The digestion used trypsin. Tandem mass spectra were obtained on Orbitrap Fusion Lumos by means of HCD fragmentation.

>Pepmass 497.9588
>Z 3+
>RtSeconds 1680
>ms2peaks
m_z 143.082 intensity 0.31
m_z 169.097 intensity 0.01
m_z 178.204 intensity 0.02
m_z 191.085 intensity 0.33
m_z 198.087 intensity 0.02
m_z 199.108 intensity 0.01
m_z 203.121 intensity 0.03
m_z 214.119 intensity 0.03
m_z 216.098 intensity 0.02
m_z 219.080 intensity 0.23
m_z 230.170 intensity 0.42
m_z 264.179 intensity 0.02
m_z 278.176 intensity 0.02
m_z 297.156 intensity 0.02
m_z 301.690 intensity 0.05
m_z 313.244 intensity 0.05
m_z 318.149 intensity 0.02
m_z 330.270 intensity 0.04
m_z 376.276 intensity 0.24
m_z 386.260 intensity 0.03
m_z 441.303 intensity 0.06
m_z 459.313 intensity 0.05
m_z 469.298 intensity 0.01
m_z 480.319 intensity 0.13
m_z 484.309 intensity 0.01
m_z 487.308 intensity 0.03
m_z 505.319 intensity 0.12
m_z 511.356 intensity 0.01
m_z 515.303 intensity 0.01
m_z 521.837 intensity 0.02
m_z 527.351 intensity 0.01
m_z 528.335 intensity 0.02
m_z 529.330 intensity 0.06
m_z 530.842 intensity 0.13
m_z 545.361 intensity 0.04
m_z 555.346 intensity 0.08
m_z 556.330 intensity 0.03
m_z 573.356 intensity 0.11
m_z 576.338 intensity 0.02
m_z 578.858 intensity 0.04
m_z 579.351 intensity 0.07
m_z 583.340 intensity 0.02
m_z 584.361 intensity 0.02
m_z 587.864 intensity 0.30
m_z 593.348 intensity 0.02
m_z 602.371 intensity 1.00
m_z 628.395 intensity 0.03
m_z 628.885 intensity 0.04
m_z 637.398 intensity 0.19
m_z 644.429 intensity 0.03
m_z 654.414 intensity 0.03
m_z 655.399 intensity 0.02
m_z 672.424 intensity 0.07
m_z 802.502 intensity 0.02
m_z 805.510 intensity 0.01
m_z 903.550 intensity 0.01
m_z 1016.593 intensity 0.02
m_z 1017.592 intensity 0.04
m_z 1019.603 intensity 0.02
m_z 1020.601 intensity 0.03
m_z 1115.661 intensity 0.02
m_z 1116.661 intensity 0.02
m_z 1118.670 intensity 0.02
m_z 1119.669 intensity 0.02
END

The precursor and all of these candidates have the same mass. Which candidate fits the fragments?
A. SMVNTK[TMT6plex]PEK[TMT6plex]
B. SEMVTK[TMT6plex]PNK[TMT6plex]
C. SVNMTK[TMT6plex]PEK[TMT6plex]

A, namely SMVNTK[TMT6plex]PEK[TMT6plex]. Counting the matched b and y ions gives 10 for A, 1 for B and 6 for C.

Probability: 99%
Peak labels: a2 (191.085), int NT-18 (198.087), int VN (214.119), int NT (216.098), b2 (219.080), tag ion (230.170), y3^2 (301.690), b3 (318.149), y1 (376.276), int TK[TMT6plex]-18 (441.303), int TK[TMT6plex] (459.313), y4^2 (480.319), y2-18 (487.308), y2 (505.319), y5-18^2 (521.837), y5^2 (530.842), int NTK[TMT6plex]-18 (555.346), int NTK[TMT6plex] (573.356), y6-18^2 (578.858), y6-17^2 (579.351), y3-18 (584.361), y6^2 (587.864), y3 (602.371), y7-18^2 (628.395), y7-17^2 (628.885), y7^2 (637.398), int VNTK[TMT6plex] (672.424)